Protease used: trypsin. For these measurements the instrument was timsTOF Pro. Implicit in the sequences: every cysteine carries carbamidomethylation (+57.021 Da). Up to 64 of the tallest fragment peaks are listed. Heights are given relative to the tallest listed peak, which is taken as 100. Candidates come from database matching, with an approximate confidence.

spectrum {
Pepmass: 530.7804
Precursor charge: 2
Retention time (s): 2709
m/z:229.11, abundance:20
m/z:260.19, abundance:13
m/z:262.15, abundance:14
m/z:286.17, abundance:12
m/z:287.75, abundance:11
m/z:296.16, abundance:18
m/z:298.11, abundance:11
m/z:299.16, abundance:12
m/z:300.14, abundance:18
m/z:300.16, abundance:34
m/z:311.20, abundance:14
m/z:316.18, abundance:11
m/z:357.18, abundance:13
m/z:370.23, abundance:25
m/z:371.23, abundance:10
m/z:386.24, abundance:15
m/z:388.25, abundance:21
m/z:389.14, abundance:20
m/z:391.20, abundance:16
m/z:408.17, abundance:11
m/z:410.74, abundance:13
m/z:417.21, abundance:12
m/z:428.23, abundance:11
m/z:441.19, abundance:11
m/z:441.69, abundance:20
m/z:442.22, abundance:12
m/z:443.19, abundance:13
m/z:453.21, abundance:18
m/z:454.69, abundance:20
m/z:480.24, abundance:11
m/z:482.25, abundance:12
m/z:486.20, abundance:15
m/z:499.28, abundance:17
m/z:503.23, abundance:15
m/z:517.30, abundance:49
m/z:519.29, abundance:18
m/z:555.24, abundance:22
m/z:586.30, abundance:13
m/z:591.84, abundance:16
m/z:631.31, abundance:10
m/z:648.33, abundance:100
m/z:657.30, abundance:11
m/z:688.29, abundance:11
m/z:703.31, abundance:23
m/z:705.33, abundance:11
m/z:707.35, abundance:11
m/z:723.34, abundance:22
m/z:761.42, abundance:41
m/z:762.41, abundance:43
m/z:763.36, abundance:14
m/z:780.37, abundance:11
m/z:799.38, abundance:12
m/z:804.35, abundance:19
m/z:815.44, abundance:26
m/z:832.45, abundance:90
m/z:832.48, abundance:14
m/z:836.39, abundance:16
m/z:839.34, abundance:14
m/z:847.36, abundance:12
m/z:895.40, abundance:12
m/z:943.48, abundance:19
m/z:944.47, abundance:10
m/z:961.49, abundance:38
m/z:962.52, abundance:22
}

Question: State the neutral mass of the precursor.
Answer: 1059.546 Da, found by subtracting 1.00728 from the m/z and multiplying the difference by 2.

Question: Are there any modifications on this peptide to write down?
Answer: Modifications to report: none.

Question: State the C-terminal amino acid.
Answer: K (lysine).

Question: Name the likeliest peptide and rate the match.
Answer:
1. VEAIMEQLK [very high]

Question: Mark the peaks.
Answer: y2 +LK (260.19); y3 +Q (388.25); y4 +E (517.30); y5 +M (648.33); y6 +I (761.42); y7 +A (832.45); y8 +E (961.49); b2 +VE (229.11); b3 +A (300.16); y3-NH3 (371.23); y4-H2O (499.28); y5-NH3 (631.31); y7-NH3 (815.44); y8-H2O (943.48); y8-NH3 (944.47)

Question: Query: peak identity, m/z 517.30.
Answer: What appears at m/z 517.30 is y4, namely the last 4 residues (EQLK), charge 1+.

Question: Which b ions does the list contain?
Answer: b2 and b3.

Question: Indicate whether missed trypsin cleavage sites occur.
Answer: None.